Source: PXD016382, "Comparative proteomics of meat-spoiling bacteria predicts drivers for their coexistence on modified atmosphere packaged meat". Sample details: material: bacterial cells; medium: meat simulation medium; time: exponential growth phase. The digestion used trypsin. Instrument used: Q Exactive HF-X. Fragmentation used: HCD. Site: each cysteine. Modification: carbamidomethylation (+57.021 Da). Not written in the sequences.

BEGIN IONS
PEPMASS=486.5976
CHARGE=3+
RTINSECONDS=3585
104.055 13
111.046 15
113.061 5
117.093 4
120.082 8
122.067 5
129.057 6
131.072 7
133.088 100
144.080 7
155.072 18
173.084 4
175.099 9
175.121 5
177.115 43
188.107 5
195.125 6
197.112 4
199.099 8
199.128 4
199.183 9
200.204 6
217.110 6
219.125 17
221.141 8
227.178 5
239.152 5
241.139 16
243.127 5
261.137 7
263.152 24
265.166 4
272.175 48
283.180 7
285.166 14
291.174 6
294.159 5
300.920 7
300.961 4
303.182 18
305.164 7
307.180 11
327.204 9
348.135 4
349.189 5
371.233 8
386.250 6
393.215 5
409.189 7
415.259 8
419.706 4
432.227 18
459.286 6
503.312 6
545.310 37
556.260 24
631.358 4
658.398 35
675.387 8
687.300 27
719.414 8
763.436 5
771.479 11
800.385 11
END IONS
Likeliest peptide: HGVN[Deamidated]FMILLEQR [very high]
Mods: deamidation on N4 | Molecular formula: C65H104N18O18S | Mass error: +14.6 ppm | Matched intensity: 29% | Measured neutral mass: 1456.771 Da | Residues whose order the peaks leave open: H1-V3
Interpreted peaks:
- y4, 545.310
- y5, 658.398
- b6, 687.300
- b5, 556.260
- y3, 432.227
- y2, 303.182
- Imm-M, 104.055
- y6, 771.479
- b7, 800.385
- Imm-F, 120.082
- b4, 409.189
- y6++, 386.250
- y1, 175.121
- b3, 294.159